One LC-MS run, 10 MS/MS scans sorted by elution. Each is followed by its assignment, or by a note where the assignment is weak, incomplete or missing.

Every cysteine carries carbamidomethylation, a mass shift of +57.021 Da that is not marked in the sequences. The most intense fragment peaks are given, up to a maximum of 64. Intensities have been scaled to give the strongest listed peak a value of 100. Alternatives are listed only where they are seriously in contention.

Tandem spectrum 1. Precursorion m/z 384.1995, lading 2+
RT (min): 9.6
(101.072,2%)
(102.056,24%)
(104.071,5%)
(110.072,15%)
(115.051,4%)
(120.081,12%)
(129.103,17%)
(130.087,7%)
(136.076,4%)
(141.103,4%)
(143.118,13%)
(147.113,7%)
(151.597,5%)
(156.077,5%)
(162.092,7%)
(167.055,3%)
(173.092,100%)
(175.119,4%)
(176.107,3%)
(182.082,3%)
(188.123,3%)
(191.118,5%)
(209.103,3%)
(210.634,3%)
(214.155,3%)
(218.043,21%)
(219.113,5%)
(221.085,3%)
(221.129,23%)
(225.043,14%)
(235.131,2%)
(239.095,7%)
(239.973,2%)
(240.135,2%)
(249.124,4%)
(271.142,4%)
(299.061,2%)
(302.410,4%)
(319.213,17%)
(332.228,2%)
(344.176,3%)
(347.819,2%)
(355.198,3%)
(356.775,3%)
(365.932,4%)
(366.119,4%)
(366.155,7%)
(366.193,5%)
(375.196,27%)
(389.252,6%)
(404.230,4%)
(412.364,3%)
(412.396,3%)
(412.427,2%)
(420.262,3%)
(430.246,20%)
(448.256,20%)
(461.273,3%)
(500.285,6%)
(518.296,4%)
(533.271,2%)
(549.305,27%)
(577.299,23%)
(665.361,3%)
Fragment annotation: no ion series assigned
ID: no confident match

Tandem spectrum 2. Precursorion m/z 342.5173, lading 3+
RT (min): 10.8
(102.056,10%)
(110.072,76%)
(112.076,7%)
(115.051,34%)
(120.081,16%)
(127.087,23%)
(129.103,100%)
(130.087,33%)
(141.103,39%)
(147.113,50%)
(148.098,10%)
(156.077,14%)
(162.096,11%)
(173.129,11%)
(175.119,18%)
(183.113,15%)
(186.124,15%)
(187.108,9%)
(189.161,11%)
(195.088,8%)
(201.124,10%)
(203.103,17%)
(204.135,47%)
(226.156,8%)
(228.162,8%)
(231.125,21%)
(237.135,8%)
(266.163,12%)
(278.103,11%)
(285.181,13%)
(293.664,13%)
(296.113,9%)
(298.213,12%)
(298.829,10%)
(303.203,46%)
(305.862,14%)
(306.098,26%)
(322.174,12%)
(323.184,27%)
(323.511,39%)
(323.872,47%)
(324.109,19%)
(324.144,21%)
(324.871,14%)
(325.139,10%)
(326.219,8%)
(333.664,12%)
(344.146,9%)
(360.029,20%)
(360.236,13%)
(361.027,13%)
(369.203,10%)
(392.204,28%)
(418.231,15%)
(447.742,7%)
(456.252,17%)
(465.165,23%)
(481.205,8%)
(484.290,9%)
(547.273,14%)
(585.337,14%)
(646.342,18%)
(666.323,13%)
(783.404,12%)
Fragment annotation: 147.113 y1 | 204.135 y2 | 303.203 y3 | 418.231 y4 | 547.273 y5 | 646.342 y6 | 783.404 y7 | 392.204 y7++ | 129.103 y1-H2O | 130.087 y1-NH3 | 186.124 y2-H2O | 187.108 y2-NH3 | 344.146 internal-VED | 481.205 internal-HVED | 102.056 immonium E | 110.072 immonium H
ID: K[GG]HVEDVGK (confident, 99%)

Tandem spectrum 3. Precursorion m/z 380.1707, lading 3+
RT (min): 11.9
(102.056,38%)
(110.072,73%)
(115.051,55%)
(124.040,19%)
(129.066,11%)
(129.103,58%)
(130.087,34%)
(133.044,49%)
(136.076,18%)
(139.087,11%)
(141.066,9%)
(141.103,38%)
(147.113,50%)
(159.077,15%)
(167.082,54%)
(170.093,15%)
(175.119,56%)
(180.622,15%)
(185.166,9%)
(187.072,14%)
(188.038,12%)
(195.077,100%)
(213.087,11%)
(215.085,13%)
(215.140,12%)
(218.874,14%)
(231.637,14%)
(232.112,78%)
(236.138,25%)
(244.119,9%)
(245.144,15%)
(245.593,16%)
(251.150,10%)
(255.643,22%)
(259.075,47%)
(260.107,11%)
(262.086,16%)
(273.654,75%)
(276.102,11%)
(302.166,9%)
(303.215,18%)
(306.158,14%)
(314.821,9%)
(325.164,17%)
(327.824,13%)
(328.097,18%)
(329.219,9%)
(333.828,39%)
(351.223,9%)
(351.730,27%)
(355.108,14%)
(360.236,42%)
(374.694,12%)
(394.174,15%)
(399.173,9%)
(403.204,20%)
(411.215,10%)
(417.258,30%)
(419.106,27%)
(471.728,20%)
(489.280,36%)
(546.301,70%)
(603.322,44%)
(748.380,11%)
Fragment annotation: 175.119 y1 | 417.258 y2 | 546.301 y3 | 273.654 y3++ | 603.322 y4 | 302.166 y4++ | 213.087 b2-CH4SO | 259.075 b2-H2O | 419.106 b3-H2O | 102.056 a1 | 133.044 immonium C(cam)
ID: EM[Oxidation]CVGEK[GG]R (tentative, 45%); anything else (tentative, 55%)

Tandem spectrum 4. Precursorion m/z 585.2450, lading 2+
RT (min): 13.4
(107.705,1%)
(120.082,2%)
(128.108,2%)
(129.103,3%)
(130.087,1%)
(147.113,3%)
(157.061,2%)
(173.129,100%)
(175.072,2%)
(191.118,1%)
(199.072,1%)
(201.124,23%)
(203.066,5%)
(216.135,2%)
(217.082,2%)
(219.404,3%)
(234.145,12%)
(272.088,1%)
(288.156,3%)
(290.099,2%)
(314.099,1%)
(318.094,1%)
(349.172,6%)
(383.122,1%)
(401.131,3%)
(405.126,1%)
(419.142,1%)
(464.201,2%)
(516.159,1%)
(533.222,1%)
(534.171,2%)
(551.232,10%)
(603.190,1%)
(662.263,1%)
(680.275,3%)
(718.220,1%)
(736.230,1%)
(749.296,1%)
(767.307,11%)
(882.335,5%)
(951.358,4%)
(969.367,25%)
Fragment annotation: 147.113 y1 | 234.145 y2 | 349.172 y3 | 464.201 y4 | 551.232 y5 | 680.275 y6 | 767.307 y7 | 882.335 y8 | 969.367 y9 | 201.124 b2 | 288.156 b3 | 129.103 y1-H2O | 130.087 y1-NH3 | 216.135 y2-H2O | 533.222 y5-H2O | 662.263 y6-H2O | 749.296 y7-H2O | 951.358 y9-H2O | 173.129 a2 | 175.072 internal-SD-CO | 199.072 internal-SE-H2O | 203.066 internal-SD | 217.082 internal-SE | 272.088 internal-SDS-H2O | 290.099 internal-SDS | 318.094 internal-SDD | 405.126 internal-SDDS | 419.142 internal-SDSE
ID: SLSDSESDDSK (confident, 99%)

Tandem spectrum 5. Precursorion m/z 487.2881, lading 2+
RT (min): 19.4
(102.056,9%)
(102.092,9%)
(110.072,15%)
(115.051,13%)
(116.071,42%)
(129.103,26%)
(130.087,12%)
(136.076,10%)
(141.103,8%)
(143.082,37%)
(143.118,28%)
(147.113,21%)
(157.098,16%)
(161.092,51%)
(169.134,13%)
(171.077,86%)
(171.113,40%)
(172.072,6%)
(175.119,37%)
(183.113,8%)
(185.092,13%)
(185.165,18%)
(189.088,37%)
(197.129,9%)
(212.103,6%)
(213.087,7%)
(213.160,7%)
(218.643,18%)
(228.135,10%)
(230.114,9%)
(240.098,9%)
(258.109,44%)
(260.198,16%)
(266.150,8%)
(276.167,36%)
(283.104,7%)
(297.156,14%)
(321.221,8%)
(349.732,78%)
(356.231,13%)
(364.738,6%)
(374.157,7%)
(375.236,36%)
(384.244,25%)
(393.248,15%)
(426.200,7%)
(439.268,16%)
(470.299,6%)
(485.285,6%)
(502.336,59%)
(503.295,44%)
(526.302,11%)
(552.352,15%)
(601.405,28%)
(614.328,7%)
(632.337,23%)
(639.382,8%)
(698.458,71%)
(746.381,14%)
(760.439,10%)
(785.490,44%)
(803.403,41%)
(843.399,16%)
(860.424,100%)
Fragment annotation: 147.113 y1 | 260.198 y2 | 502.336 y3 | 601.405 y4 | 698.458 y5 | 349.732 y5++ | 785.490 y6 | 393.248 y6++ | 189.088 b2 | 129.103 y1-H2O | 130.087 y1-NH3 | 384.244 y6-H2O++ | 171.077 b2-H2O | 258.109 b3-H2O | 161.092 a2 | 439.268 internal-PVK[GG] | 526.302 internal-SPVK[GG] | 552.352 internal-PVK[GG]L
ID: STSPVK[GG]LK (confident, 98%)

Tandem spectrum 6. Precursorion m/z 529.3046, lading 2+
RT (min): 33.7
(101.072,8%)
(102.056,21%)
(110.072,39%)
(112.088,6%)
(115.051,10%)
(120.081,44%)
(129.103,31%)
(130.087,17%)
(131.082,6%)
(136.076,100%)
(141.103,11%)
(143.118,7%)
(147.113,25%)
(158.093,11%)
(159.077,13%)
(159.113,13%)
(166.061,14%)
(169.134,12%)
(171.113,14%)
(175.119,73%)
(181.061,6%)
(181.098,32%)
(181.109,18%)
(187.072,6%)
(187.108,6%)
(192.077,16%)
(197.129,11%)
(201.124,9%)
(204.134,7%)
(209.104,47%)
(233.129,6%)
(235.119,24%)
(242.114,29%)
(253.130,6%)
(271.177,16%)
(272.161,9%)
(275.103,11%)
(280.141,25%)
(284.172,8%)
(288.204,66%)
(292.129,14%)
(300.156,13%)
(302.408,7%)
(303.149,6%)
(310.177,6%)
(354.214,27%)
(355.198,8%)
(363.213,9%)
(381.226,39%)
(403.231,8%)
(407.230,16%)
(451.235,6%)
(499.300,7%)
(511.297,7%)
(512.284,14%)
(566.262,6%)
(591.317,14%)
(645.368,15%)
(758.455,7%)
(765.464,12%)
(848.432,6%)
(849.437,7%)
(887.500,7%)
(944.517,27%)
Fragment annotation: 175.119 y1 | 288.204 y2 | 403.231 y3 | 645.368 y4 | 758.455 y5 | 944.517 y7 | 300.156 b3 | 158.093 y1-NH3 | 271.177 y2-NH3 | 272.161 a3 | 102.056 immonium E | 112.088 immonium R-NH3
ID: LEGLK[GG]DLR (leaning, 75%); LGELK[GG]DLR (doubtful, 20%)
Looks chimeric with: AHAWPSPYK, 2+, precursor 528.77. Ions: 147.113 y1 | 209.104 b2 | 280.141 b3 | 310.177 y2 | 407.230 y3 | 591.317 y5 | 848.432 y7

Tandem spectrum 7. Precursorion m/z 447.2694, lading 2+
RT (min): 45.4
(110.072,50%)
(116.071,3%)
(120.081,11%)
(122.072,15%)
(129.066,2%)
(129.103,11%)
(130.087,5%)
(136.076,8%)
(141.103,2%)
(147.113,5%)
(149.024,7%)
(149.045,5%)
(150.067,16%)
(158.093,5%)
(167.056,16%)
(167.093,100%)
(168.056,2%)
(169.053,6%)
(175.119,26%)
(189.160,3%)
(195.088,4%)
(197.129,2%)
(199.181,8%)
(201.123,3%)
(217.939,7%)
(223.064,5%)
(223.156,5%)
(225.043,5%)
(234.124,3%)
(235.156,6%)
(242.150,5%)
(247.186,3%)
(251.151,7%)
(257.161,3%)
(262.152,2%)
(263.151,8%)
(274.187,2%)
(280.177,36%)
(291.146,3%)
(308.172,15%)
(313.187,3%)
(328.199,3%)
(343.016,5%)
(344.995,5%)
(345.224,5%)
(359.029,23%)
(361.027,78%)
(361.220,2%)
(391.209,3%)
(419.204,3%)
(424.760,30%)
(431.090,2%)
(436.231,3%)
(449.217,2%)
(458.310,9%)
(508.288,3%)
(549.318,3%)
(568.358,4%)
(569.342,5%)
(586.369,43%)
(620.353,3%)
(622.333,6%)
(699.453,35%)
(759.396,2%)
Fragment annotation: no ion series assigned
ID: unassigned

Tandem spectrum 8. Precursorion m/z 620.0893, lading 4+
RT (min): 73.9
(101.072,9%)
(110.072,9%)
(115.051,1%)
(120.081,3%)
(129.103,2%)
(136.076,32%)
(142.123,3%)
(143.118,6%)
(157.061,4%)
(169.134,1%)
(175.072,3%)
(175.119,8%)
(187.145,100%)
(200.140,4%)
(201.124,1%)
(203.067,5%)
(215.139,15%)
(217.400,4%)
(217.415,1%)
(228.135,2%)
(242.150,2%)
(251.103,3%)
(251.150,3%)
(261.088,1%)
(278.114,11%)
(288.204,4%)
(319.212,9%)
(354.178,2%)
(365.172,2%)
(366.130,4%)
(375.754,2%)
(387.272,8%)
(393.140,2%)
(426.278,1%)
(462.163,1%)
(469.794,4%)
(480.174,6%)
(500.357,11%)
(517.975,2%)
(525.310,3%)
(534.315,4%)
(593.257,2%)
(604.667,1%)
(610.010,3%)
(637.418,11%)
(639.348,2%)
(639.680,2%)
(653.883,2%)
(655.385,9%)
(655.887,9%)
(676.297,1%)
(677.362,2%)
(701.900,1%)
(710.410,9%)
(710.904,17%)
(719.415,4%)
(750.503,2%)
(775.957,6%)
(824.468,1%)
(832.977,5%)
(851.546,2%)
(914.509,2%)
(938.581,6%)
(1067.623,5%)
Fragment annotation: no ion series assigned
ID: not identified

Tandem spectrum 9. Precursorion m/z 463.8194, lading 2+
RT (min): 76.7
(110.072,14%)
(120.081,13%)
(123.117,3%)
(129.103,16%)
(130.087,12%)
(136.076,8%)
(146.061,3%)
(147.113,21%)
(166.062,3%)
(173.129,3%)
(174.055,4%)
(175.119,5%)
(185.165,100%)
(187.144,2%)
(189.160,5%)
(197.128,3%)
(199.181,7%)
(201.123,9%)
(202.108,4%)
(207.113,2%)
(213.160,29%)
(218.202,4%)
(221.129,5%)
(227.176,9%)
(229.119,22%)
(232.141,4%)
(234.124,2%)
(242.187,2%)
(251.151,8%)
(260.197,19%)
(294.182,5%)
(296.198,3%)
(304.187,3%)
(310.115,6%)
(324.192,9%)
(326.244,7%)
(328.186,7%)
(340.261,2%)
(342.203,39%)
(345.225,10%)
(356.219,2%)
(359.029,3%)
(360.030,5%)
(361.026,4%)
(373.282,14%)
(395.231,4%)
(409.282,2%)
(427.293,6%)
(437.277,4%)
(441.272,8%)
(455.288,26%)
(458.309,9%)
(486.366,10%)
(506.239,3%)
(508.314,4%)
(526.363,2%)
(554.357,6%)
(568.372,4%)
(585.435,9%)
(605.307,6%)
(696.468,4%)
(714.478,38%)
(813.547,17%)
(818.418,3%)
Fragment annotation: 147.113 y1 | 260.197 y2 | 373.282 y3 | 486.366 y4 | 585.435 y5 | 714.478 y6 | 813.547 y7 | 213.160 b2 | 342.203 b3 | 441.272 b4 | 554.357 b5 | 129.103 y1-H2O | 130.087 y1-NH3 | 242.187 y2-H2O | 696.468 y6-H2O | 324.192 b3-H2O | 185.165 a2 | 526.363 a5 | 199.181 internal-LL-CO | 201.123 internal-VE-CO | 227.176 internal-LL | 229.119 internal-VE | 326.244 internal-VLL | 328.186 internal-VEV | 340.261 internal-LLI | 455.288 internal-EVLL
ID: IVEVLLIK (confident, 99%)
Looks chimeric with: DGHPVVVNILIGR, 3+, precursor 463.61. Ions: 175.119 y1 | 232.141 y2 | 310.115 b3 | 345.225 y3 | 458.309 y4 | 506.239 b5 | 605.307 b6 | 818.418 b8

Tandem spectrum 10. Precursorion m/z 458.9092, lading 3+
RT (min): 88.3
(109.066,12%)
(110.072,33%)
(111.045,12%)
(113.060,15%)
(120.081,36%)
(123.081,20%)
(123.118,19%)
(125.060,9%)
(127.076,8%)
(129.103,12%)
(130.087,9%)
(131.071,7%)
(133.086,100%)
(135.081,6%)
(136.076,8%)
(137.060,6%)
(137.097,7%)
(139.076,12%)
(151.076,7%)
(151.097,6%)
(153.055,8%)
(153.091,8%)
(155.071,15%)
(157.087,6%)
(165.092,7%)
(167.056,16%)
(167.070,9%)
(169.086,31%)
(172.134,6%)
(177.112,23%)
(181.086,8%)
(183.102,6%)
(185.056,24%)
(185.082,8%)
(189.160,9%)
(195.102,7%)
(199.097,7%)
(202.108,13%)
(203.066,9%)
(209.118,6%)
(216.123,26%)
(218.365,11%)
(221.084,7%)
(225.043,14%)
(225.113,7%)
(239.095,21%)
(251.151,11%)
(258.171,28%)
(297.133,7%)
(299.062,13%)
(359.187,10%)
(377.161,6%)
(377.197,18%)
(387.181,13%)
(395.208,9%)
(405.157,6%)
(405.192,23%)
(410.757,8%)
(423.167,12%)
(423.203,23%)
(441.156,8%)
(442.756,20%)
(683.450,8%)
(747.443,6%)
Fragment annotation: no ion series assigned
ID: unidentified

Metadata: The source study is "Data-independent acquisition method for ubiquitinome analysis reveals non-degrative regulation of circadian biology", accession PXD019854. Source organism: Homo sapiens. The study develops a data-independent acquisition workflow for antibody-enriched diGly (ubiquitin remnant) peptides and applies it to TNF signaling and the circadian ubiquitinome in human cell lines. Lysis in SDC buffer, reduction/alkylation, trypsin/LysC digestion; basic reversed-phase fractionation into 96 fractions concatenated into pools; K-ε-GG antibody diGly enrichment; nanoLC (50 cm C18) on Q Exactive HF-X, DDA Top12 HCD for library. Experimental condition: strain: U2OS; material: cells; treatment: MG132 (proteasome inhibitor); dose: 10 µM; time: 4 h; medium: DMEM with 10% fetal bovine serum; extract: diGly (K-ε-GG) antibody enrichment; fraction: pool P2. Enzyme: trypsin. Fragmentation type: HCD.